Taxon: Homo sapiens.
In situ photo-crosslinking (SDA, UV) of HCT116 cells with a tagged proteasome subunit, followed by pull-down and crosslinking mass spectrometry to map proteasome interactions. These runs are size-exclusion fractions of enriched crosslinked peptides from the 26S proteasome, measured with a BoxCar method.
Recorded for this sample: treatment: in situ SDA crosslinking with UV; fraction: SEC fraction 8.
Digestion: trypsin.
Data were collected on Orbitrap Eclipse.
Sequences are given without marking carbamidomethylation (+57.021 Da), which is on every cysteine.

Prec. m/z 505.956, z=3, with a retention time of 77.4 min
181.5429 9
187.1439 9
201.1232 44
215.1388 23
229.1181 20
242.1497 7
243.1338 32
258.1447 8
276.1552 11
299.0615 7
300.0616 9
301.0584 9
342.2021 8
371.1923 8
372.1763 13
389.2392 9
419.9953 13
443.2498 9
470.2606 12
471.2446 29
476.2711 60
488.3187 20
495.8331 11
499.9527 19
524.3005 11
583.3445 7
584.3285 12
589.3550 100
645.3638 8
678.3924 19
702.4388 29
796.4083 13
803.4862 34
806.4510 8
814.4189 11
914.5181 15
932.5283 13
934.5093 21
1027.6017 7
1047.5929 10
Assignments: 276.1552 (y2), 389.2392 (y3), 476.2711 (y4), 589.3550 (y5), 702.4388 (y6), 803.4862 (y7), 932.5283 (y8), 243.1338 (b2), 372.1763 (b3), 471.2446 (b4), 584.3285 (b5), 814.4189 (b7), 258.1447 (y2-H2O), 914.5181 (y8-H2O), 1027.6017 (y9-H2O), 796.4083 (b7-H2O), 215.1388 (a2), 443.2498 (a4), 499.9527 (parent-H2O 3+), 201.1232 (internal LS), 229.1181 (internal EV), 342.2021 (internal EVI)
Putative IDs:
- LQ[Deamidated]EVIETLLSLEK - 0.95
Modified residues: deamidation on Q2; Chemical formula: C68H118N14O24; Calculated mass: 1514.8443 Da; Share of listed intensity explained: 72%; Cleavages seen: 10 of 12; Measured neutral mass: 1514.846 Da; Residues the ladder does not order: L1-Q2, E12-K13